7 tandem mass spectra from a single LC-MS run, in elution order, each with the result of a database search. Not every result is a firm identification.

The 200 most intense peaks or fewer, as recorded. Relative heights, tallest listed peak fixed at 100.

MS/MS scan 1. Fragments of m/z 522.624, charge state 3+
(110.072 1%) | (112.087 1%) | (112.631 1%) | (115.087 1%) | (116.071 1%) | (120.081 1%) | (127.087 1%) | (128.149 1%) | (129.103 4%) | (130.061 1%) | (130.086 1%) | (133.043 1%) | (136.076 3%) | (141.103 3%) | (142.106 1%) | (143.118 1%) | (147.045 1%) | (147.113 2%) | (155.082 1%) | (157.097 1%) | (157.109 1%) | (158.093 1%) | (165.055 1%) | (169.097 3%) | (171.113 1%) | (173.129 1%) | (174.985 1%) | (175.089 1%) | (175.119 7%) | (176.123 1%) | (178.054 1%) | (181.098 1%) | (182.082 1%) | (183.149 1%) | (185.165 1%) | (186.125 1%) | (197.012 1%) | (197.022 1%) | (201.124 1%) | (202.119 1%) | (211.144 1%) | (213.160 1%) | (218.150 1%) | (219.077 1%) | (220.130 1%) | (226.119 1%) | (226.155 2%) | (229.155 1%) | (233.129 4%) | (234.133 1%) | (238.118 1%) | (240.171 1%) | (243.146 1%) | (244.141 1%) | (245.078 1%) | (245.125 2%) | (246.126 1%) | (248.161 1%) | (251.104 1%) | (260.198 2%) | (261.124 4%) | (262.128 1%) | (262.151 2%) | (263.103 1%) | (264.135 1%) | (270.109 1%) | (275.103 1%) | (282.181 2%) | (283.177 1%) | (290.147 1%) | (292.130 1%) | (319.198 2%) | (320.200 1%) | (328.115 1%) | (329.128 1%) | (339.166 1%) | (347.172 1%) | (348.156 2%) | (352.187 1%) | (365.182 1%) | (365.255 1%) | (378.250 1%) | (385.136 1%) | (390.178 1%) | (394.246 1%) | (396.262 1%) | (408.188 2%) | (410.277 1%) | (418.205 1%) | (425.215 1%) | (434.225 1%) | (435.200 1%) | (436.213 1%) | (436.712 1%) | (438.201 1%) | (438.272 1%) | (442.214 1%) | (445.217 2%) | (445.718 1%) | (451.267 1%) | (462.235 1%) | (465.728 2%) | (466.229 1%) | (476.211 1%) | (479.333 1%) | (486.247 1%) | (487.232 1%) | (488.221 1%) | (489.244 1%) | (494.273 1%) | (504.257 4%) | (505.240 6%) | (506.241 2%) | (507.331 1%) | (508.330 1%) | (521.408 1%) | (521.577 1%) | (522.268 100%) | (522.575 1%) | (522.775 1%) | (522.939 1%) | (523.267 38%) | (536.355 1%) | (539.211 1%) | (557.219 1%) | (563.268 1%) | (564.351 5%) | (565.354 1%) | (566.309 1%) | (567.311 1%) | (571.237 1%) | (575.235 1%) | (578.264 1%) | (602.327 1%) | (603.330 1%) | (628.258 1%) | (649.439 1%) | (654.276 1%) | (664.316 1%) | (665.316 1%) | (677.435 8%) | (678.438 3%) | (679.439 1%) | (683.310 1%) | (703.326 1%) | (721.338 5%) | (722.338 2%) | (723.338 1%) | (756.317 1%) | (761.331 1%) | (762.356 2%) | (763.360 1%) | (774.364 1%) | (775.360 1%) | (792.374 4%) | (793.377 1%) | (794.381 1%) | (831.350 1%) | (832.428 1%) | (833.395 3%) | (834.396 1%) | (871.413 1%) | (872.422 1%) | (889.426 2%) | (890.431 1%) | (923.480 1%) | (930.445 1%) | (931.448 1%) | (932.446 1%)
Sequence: LGPKPALPAGTEDTAK (0.99)
Residues whose order the peaks leave open: L1-G2, P3-K4, P5-A6
Ion assignments:
147.113  y(1)
218.150  y(2)
319.198  y(3)
434.225  y(4)
563.268  y(5)
664.316  y(6)
721.338  y(7)
792.374  y(8)
889.426  y(9)
445.217  y(9)++
171.113  b(2)
396.262  b(4)
564.351  b(6)
677.435  b(7)
129.103  y(1)-H2O
130.086  y(1)-NH3
201.124  y(2)-NH3
703.326  y(7)-H2O
774.364  y(8)-H2O
871.413  y(9)-H2O
436.213  y(9)-H2O++
378.250  b(4)-H2O
143.118  a(2)
240.171  a(3)
536.355  a(6)
649.439  a(7)
226.119  internal-PAG
282.181  internal-PAL
283.177  internal-GPK
394.246  internal-PKPA
410.277  internal-KPAL
507.331  internal-PKPAL
571.237  internal-PAGTED
320.200  y(3) 13C
445.718  y(9)++ 13C
508.330  internal-PKPAL 13C
565.354  b(6) 13C
665.316  y(6) 13C
678.438  b(7) 13C
679.439  b(7) 13C2
722.338  y(7) 13C
723.338  y(7) 13C2
775.360  y(8)-H2O 13C
793.377  y(8) 13C
794.381  y(8) 13C2
872.422  y(9)-H2O 13C
890.431  y(9) 13C

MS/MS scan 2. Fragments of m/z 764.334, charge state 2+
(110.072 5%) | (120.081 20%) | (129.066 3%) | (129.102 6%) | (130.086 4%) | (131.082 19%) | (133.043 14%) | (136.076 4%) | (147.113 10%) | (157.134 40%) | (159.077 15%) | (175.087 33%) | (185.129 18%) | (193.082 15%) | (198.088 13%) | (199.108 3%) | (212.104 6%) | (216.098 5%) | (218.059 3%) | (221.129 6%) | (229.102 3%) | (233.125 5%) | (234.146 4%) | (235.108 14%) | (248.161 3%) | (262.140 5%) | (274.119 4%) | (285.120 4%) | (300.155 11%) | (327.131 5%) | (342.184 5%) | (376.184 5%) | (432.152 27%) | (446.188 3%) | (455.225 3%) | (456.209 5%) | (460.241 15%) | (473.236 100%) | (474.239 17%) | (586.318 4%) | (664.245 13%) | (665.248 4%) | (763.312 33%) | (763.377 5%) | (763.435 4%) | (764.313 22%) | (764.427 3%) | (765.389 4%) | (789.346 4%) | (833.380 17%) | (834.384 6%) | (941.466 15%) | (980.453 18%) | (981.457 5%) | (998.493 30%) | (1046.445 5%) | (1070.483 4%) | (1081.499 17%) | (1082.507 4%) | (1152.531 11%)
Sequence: SAGC(+57.02)ATFC(+57.02)SLPNDK (0.99)
Species: Homo sapiens
Residues whose order the peaks leave open: S1-A2, C8-S9
Ion assignments:
147.113  y(1)
262.140  y(2)
376.184  y(3)
473.236  y(4)
586.318  y(5)
833.380  y(7)
980.453  y(8)
1081.499  y(9)
1152.531  y(10)
159.077  b(2)
216.098  b(3)
129.102  y(1)-H2O
130.086  y(1)-NH3
455.225  y(4)-H2O
456.209  y(4)-NH3
198.088  b(3)-H2O
131.082  a(2)
129.066  internal-AG
212.104  internal-PN
218.059  internal-GC(+57.02)
327.131  internal-PND
120.081  imm(F)
133.043  imm(C(cam))
474.239  y(4) 13C
834.384  y(7) 13C
981.457  y(8) 13C
1082.507  y(9) 13C

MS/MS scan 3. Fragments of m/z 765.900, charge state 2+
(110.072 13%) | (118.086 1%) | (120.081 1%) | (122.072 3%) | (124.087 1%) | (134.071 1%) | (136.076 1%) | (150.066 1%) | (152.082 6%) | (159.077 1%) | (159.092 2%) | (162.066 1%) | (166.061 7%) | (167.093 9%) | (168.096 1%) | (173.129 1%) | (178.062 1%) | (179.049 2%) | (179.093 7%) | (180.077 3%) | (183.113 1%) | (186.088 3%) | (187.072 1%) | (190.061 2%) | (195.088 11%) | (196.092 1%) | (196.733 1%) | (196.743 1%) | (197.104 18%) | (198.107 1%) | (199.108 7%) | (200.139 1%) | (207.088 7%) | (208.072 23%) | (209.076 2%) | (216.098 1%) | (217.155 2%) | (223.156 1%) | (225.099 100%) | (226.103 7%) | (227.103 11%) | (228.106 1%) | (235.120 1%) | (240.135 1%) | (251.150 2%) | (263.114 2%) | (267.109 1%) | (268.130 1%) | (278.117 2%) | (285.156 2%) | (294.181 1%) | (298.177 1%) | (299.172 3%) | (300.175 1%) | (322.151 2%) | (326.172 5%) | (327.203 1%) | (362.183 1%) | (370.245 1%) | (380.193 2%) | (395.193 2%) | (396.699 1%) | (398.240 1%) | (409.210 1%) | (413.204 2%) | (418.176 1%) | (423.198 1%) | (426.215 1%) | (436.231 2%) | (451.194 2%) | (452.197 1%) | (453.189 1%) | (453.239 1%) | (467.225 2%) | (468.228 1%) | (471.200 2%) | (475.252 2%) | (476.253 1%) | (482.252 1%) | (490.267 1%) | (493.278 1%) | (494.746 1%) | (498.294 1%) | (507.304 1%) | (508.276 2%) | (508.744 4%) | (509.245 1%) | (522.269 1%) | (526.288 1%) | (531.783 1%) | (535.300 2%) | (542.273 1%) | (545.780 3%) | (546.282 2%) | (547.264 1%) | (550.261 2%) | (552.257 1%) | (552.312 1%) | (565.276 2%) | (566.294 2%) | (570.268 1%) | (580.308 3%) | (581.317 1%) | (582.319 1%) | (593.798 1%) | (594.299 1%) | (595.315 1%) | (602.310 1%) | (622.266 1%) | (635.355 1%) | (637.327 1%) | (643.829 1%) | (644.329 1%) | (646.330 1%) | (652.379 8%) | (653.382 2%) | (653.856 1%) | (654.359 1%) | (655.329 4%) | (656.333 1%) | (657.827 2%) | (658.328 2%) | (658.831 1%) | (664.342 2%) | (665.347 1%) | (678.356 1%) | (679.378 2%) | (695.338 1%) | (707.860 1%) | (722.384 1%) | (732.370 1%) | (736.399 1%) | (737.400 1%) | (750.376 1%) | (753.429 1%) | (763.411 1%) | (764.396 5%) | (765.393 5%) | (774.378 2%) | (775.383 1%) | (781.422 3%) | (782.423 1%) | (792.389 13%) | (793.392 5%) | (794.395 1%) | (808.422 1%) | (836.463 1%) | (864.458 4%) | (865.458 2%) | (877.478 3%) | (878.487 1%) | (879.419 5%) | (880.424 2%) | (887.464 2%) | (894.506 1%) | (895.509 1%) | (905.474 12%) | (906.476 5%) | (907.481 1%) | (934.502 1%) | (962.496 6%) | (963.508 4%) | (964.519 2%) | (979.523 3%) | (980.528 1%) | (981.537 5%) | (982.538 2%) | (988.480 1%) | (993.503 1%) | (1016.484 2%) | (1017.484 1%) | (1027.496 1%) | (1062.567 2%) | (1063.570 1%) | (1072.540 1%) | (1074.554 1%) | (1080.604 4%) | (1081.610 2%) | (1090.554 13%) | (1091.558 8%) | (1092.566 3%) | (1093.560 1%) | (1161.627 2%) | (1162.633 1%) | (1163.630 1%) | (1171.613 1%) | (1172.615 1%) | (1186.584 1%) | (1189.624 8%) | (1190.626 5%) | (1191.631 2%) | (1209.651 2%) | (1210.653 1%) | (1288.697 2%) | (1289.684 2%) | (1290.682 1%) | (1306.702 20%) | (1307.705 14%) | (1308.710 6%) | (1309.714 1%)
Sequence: SHPEVSIEHLGQVV (0.99)
Species: Homo sapiens
Residues whose order the peaks leave open: L10-G11
Ion assignments:
118.086  y(1)
217.155  y(2)
652.379  y(6)
781.422  y(7)
894.506  y(8)
981.537  y(9)
1080.604  y(10)
1209.651  y(11)
1306.702  y(12)
653.856  y(12)++
722.384  y(13)++
225.099  b(2)
322.151  b(3)
451.194  b(4)
550.261  b(5)
750.376  b(7)
879.419  b(8)
1016.484  b(9)
508.744  b(9)++
1186.584  b(11)
593.798  b(11)++
657.827  b(12)++
327.203  y(3)-H2O
498.294  y(5)-NH3
635.355  y(6)-NH3
763.411  y(7)-H2O
877.478  y(8)-NH3
1288.697  y(12)-H2O
1289.684  y(12)-NH3
207.088  b(2)-H2O
732.370  b(7)-H2O
197.104  a(2)
423.198  a(4)
522.269  a(5)
988.480  a(9)
186.088  internal-GQ
199.108  internal-PE-CO
223.156  internal-HL-CO
227.103  internal-PE
235.120  internal-HP
251.150  internal-HL
267.109  internal-EH
285.156  internal-GQV
299.172  internal-LGQ
326.172  internal-PEV
362.183  internal-IEH-H2O
380.193  internal-IEH
398.240  internal-LGQV
413.204  internal-PEVS
436.231  internal-HLGQ
467.225  internal-SIEH
493.278  internal-IEHL
526.288  internal-PEVSI
655.329  internal-PEVSIE
110.072  imm(H)
198.107  a(2) 13C
226.103  b(2) 13C
228.106  internal-PE 13C
300.175  internal-LGQ 13C
452.197  b(4) 13C
468.228  internal-SIEH 13C
509.245  b(9)++ 13C
594.299  b(11)++ 13C
653.382  y(6) 13C
654.359  y(12)++ 13C
656.333  internal-PEVSIE 13C
658.328  b(12)++ 13C
658.831  b(12)++ 13C2
782.423  y(7) 13C
878.487  y(8)-NH3 13C
880.424  b(8) 13C
895.509  y(8) 13C
982.538  y(9) 13C
1017.484  b(9) 13C
1081.610  y(10) 13C
1210.653  y(11) 13C
1290.682  y(12)-NH3 13C
1307.705  y(12) 13C
1308.710  y(12) 13C2
1309.714  y(12) 13C3

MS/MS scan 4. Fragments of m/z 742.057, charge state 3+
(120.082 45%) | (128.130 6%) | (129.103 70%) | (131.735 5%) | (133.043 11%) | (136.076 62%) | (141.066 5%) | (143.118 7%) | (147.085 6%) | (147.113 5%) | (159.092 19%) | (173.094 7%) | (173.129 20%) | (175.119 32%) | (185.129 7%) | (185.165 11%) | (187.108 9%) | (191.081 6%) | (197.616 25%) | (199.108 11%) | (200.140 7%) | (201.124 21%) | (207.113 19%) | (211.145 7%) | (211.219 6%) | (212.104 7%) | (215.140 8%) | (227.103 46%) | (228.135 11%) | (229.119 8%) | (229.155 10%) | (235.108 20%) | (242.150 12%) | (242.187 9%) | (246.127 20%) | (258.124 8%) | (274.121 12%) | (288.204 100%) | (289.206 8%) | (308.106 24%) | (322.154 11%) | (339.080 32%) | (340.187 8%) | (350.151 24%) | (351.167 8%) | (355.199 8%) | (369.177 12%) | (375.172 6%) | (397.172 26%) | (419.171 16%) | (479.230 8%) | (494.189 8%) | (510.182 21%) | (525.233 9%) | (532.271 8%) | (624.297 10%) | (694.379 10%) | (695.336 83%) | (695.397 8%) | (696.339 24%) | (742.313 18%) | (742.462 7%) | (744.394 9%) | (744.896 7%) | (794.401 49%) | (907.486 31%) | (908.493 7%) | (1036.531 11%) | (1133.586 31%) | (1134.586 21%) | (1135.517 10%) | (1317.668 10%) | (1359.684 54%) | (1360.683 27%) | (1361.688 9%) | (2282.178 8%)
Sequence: N(-17.03)ADLQVLKPEPELVYEDLR (0.60); alternatively NADLQ(-17.03)VLKPEPELVYEDLR (0.10); alternatively anything else (0.30)
Ion assignments under the best match:
175.119  y(1)
288.204  y(2)
532.271  y(4)
695.336  y(5)
794.401  y(6)
907.486  y(7)
1036.531  y(8)
1133.586  y(9)
1359.684  y(11)
744.394  y(12)++
397.172  b(4)
525.233  b(5)
624.297  b(6)
1317.668  b(12)
258.124  y(4)-NH3++
141.066  a(2)
369.177  a(4)
199.108  internal-PE-CO
200.140  internal-QV-CO
201.124  internal-DL-CO
227.103  internal-PE
228.135  internal-QV
229.119  internal-DL
242.150  internal-LQ
242.187  internal-LK
340.187  internal-PEL
355.199  internal-KPE
136.076  imm(Y)
289.206  y(2) 13C
696.339  y(5) 13C
744.896  y(12)++ 13C
908.493  y(7) 13C
1134.586  y(9) 13C
1360.683  y(11) 13C
1361.688  y(11) 13C2

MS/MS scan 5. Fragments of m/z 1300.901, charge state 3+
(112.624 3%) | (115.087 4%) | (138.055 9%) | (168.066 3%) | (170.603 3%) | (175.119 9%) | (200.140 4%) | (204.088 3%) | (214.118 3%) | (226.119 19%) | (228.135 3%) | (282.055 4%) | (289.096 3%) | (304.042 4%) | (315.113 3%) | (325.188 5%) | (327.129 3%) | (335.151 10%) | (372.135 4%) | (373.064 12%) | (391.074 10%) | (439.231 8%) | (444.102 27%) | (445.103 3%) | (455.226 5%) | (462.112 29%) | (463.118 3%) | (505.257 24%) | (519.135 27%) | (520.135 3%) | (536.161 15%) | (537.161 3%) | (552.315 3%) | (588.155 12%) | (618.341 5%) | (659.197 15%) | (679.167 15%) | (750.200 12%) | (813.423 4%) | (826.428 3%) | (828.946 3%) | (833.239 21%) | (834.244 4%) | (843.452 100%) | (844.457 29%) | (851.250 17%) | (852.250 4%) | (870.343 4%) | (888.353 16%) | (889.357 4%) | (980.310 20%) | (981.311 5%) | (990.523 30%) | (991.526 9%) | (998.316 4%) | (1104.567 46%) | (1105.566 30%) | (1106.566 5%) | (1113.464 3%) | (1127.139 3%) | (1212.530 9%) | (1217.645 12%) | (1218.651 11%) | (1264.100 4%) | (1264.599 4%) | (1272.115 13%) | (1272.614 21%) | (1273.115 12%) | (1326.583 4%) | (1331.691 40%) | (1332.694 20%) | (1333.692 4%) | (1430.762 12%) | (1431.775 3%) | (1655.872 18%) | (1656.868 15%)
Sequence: C(+39.99)C(+57.02)SAGC(+57.02)ATFC(+57.02)SLPNDKEGSC(+57.02)PQVNINFPQLGLC(+57.02)R (0.90)
Species: Homo sapiens
Residues whose order the peaks leave open: C1-C2, C10-L12, P13-C20, P21-Q22, P28-Q29, G31-L32
Ion assignments:
175.119  y(1)
335.151  y(2)
505.257  y(4)
618.341  y(5)
843.452  y(7)
990.523  y(8)
1104.567  y(9)
1217.645  y(10)
1331.691  y(11)
1430.762  y(12)
1655.872  y(14)
1272.115  y(22)++
304.042  b(2)
391.074  b(3)
462.112  b(4)
519.135  b(5)
679.167  b(6)
750.200  b(7)
851.250  b(8)
998.316  b(9)
826.428  y(7)-NH3
373.064  b(3)-H2O
444.102  b(4)-H2O
833.239  b(8)-H2O
980.310  b(9)-H2O
200.140  internal-QV-CO
214.118  internal-VN
226.119  internal-PQ
228.135  internal-QV
289.096  internal-AGC(+57.02)
325.188  internal-LPN
327.129  internal-PND
439.231  internal-PQVN
455.226  internal-PNDK
552.315  internal-PQVNI
445.103  b(4)-H2O 13C
463.118  b(4) 13C
520.135  b(5) 13C
834.244  b(8)-H2O 13C
844.457  y(7) 13C
852.250  b(8) 13C
981.311  b(9)-H2O 13C
991.526  y(8) 13C
1105.566  y(9) 13C
1106.566  y(9) 13C2
1218.651  y(10) 13C
1272.614  y(22)++ 13C
1273.115  y(22)++ 13C2
1332.694  y(11) 13C
1333.692  y(11) 13C2
1431.775  y(12) 13C
1656.868  y(14) 13C

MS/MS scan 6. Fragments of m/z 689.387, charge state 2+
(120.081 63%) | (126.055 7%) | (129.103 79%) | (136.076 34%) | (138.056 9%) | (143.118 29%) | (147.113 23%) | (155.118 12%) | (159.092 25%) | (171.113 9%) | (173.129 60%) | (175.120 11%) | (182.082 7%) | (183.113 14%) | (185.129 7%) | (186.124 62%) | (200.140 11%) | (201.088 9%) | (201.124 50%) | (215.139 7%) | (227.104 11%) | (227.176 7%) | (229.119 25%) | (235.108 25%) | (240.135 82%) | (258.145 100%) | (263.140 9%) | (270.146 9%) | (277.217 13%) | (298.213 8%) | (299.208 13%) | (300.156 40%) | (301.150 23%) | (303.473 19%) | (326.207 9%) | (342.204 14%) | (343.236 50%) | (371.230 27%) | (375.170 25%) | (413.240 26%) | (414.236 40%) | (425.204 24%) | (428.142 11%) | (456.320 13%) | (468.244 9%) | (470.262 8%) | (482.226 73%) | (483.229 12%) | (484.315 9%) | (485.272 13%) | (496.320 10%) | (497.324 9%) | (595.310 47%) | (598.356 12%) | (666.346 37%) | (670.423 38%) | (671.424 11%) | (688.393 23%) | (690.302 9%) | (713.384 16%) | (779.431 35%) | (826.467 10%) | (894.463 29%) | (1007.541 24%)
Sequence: LSGLLDLALGKDY (0.99)
Species: Homo sapiens
Residues whose order the peaks leave open: L1-S2, K11-D12
Ion assignments:
182.082  y(1)
425.204  y(3)
482.226  y(4)
595.310  y(5)
666.346  y(6)
779.431  y(7)
894.463  y(8)
1007.541  y(9)
201.124  b(2)
258.145  b(3)
371.230  b(4)
484.315  b(5)
183.113  b(2)-H2O
240.135  b(3)-H2O
173.129  a(2)
343.236  a(4)
456.320  a(5)
143.118  internal-GL-CO
171.113  internal-GL
185.129  internal-LA
186.124  internal-GK
227.176  internal-LL
229.119  internal-LD
298.213  internal-LAL
299.208  internal-LGK
300.156  internal-DLA
301.150  internal-GKD
342.204  internal-LLD
413.240  internal-LDLA
414.236  internal-LGKD
136.076  imm(Y)
483.229  y(4) 13C

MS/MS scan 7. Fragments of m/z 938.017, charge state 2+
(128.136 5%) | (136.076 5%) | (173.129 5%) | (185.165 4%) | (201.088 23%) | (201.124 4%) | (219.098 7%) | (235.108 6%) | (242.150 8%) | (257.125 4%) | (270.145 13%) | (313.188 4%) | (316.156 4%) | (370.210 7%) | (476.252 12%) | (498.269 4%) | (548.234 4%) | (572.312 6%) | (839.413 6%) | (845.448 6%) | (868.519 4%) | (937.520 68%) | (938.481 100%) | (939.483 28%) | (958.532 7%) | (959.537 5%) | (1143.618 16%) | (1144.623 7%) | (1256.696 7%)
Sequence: YALQLQQIQGLISSIEA (0.90)
Species: Homo sapiens
Residues whose order the peaks leave open: Y1-A2, L3-Q4, L5-Q7, Q9-G10, I12-I15, E16-A17
Ion assignments:
219.098  y(2)
235.108  b(2)
476.252  b(4)
845.448  b(7)
958.532  b(8)
1143.618  b(10)
1256.696  b(11)
201.088  y(2)-H2O
572.312  b(5)-NH3
173.129  internal-IS-CO
201.124  internal-IS
242.150  internal-LQ
257.125  internal-QQ
313.188  internal-ALQ
370.210  internal-QLQ
498.269  internal-QLQQ
136.076  imm(Y)
959.537  b(8) 13C
1144.623  b(10) 13C

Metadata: Sample: Homo sapiens. Sputum solubilised with DTT in PBS, centrifuged; RapiGest, iodoacetamide alkylation, trypsin digestion, Evotip C18 desalting; label-free nano-LC-MS/MS on Q Exactive HF, 35 min gradient, data-dependent top-16 HCD, positive mode. Sample conditions: material: sputum. The protease here was trypsin. Analysis was carried out on Q Exactive HF.